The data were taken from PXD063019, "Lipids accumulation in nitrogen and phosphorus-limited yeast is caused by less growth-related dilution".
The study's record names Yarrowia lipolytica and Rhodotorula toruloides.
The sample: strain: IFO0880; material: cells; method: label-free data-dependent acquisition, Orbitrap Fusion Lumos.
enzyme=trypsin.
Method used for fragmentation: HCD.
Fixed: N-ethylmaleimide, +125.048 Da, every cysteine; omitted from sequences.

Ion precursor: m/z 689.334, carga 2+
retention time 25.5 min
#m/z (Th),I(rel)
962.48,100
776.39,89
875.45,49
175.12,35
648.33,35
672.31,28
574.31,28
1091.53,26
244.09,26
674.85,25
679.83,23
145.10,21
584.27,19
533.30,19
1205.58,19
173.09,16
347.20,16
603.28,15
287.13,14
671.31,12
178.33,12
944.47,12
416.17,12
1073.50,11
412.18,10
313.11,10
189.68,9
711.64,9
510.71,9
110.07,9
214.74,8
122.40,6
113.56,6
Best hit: TANESVQDSVTAR - high
PTMs: none
Matched intensity: 71%
Backbone bonds with an ion: 9 of 12
Order taken from the database: T1-A2, S9-V10, T11-A12
Assigned peaks: 145.10: a2; 173.09: b2; 175.12: y1; 244.09: int(NE); 287.13: b3; 347.20: y3; 416.17: b4; 533.30: y5; 584.27: b6-H2O; 603.28: y11^2+; 648.33: y6; 776.39: y7; 875.45: y8; 944.47: y9-H2O; 962.48: y9; 1091.53: y10; 1205.58: y11